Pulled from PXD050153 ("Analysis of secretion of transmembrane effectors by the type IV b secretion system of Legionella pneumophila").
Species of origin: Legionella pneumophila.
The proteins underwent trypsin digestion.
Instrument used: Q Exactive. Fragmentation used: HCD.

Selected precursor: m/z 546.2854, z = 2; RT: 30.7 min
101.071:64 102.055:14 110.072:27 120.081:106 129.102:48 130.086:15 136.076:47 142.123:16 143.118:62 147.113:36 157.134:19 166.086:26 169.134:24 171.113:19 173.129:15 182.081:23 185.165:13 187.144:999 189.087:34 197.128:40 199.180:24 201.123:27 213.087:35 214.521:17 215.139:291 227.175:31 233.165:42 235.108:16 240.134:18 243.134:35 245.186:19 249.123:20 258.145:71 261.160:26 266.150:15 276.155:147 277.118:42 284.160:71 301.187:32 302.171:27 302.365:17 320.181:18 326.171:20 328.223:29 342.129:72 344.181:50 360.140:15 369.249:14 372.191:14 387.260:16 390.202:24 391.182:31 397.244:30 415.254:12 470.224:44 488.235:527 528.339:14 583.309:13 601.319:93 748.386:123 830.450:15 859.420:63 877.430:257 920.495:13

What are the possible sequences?
- TLEFLPDEK | high

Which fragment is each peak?
102.055 = immonium E, 120.081 = immonium F, 129.102 = y_1-H2O, 130.086 = y_1-NH3, 147.113 = y_1, 187.144 = a_2, 197.128 = b_2-H2O, 213.087 = int. PD, 215.139 = b_2, 233.165 = int. FL-CO, 243.134 = int. LE, 249.123 = int. EF-CO, 258.145 = y_2-H2O, 261.160 = int. FL, 276.155 = y_2, 277.118 = int. EF, 326.171 = b_3-H2O, 342.129 = int. PDE, 344.181 = b_3, 372.191 = int. LEF-H2O, 390.202 = int. LEF, 391.182 = y_3, 470.224 = y_4-H2O, 488.235 = y_4, 583.309 = y_5-H2O, 601.319 = y_5, 748.386 = y_6, 859.420 = y_7-H2O, 877.430 = y_7